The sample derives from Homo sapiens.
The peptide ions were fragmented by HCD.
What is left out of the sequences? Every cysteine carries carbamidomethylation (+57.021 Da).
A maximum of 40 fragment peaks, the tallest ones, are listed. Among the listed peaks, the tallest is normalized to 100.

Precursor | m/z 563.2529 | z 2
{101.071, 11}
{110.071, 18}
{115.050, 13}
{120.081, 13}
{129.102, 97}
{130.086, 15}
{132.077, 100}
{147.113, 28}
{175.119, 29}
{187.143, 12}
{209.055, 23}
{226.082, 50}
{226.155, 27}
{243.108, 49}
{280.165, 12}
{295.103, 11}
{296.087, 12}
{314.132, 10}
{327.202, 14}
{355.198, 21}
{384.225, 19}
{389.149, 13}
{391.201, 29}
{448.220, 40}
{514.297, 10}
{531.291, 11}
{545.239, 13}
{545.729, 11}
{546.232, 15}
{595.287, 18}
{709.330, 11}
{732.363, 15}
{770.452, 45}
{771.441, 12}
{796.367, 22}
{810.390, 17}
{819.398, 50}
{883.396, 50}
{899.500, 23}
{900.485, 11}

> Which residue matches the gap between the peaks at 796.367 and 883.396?
The match is serine (S): gap 87.029, residue mass 87.032.

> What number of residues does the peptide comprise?
10 amino acid residues.

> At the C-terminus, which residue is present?
Lysine (K).

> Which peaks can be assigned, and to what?
y1 +K 147.11 | y3 +PM[Oxidation] 391.20 | y4 +G 448.22 | y5 +F 595.29 | y6 +N 709.33 | y7 +S 796.37 | y8 +S 883.40 | b2 +NQ 243.11 | y1-H2O 129.10 | y1-NH3 130.09 | y3-CH4SO 327.20 | y4-CH4SO 384.23 | y5-CH4SO 531.29 | y7-CH4SO 732.36 | y8-CH4SO 819.40 | b2-NH3 226.08 | Q immonium 101.07 | F immonium 120.08

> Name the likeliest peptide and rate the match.
1. NQSSNFGPM[Oxidation]K (confidence 0.99)

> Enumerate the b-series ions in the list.
b2.

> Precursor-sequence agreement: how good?
Referenced to the computed m/z of 563.2533, the error is -0.7 ppm.